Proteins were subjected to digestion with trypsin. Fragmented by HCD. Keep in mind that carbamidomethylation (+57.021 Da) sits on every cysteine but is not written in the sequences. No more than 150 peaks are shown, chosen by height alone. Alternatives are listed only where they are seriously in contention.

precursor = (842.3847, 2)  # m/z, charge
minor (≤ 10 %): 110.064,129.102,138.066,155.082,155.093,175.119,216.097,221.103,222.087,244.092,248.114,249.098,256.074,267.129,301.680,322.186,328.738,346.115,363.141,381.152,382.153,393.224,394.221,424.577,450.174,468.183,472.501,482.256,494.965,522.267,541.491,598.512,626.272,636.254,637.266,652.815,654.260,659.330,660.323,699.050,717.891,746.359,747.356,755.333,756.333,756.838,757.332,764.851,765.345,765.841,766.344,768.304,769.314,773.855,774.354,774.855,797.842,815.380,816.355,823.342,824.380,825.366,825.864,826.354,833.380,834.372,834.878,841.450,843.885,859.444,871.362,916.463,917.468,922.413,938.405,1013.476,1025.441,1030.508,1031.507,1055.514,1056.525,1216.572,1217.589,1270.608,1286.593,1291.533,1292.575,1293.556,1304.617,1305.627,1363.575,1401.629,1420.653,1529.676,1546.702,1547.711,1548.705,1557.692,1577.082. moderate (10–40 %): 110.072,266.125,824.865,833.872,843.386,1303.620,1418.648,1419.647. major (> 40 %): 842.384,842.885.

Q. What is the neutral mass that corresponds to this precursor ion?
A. First m/z − 1.00728, then × 2: 1682.755 Da.

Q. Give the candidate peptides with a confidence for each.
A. HQDSWNGLSHEAFR
Confidence in the match: 99%

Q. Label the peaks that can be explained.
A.
* 110.07 = imm. H
* 175.12 = y1+
* 216.10 = QD-CO internal
* 244.09 = QD internal
* 248.11 = b2-H2O+
* 249.10 = b2-NH3+
* 266.13 = b2+
* 267.13 = b2+ 13C
* 322.19 = y2+
* 363.14 = b3-H2O+
* 381.15 = b3+
* 382.15 = b3+ 13C
* 393.22 = y3+
* 450.17 = b4-H2O+
* 468.18 = b4+
* 522.27 = y4+
* 626.27 = a5+
* 636.25 = b5-H2O+
* 637.27 = b11-H2O++
* 654.26 = b5+
* 659.33 = y5+
* 746.36 = y6+
* 747.36 = y6+ 13C
* 755.33 = b13++
* 764.85 = y13-H2O++
* 765.35 = y13-NH3++
* 765.84 = y13-NH3++ 13C
* 766.34 = y13-NH3++ 13C2
* 768.30 = b6+
* 769.31 = b6+ 13C
* 773.86 = y13++
* 774.35 = y13++ 13C
* 774.86 = y13++ 13C2
* 833.38 = p-H2O++
* 833.87 = p-NH3++
* 834.37 = p-NH3++ 13C
* 834.88 = p-NH3++ 13C2
* 842.38 = p++
* 842.89 = p++ 13C
* 843.39 = p++ 13C2
* 843.89 = p++ 13C3
* 859.44 = y7+
* 916.46 = y8+
* 917.47 = y8+ 13C
* 938.41 = b8+
* 1013.48 = y9-NH3+
* 1025.44 = b9+
* 1030.51 = y9+
* 1031.51 = y9+ 13C
* 1216.57 = y10+
* 1286.59 = y11-NH3+
* 1291.53 = b11+
* 1303.62 = y11+
* 1304.62 = y11+ 13C
* 1305.63 = y11+ 13C2
* 1401.63 = y12-NH3+
* 1418.65 = y12+
* 1419.65 = y12+ 13C
* 1420.65 = y12+ 13C2
* 1529.68 = y13-NH3+
* 1546.70 = y13+
* 1547.71 = y13+ 13C
* 1548.71 = y13+ 13C2